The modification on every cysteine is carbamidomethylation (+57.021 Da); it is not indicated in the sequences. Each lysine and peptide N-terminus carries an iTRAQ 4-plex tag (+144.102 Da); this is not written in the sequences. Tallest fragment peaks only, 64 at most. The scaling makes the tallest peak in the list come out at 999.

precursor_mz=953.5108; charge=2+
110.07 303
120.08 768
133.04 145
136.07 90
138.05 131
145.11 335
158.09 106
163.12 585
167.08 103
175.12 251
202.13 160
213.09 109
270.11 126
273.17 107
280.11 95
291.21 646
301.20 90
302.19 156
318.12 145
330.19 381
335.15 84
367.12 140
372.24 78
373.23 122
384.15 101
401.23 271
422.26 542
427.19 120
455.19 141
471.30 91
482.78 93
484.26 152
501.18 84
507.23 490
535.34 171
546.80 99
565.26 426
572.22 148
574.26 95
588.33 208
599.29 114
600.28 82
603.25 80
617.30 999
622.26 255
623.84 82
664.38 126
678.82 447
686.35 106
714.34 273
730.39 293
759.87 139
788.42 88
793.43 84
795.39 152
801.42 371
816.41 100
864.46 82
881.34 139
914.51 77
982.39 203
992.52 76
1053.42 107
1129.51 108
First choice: GQATDIAIQAEEIMK, 0.99
Mods: only the fixed ones | Molecular formula: C76[13C]6H140N20[15N]2O27S | Cleavages seen: 13 of 14 | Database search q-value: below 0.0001 | From protein: ATP-dependent Clp protease proteolytic subunit, mitochondrial (Clpp, O88696) | Protein positions: 182-196 | Taxon: Mus musculus | Neutral mass: 1905.007 Da | Order not fixed by the main ion series: T4-D5
Peaks accounted for:
y1+	291.21
y2+	422.26
y3+	535.34
y4+	664.38
y5+	793.43
y6+	864.46
y7+	992.52
b1+	202.13
b2+	330.19
b3+	401.23
b5+	617.30
b6+	730.39
b7+	801.42
b8+	914.51
b4-H2O+	484.26
b5-H2O+	599.29
b5-NH3+	600.28
a2+	302.19
a3+	373.23
intact tag	145.11

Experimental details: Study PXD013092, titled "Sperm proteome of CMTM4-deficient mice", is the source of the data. The sample comes from Mus musculus. Sample conditions: material: sperm; itraq mix: Cmtm4 knockout and wild type. The peptides result from digestion with trypsin. For these measurements the instrument was Q Exactive.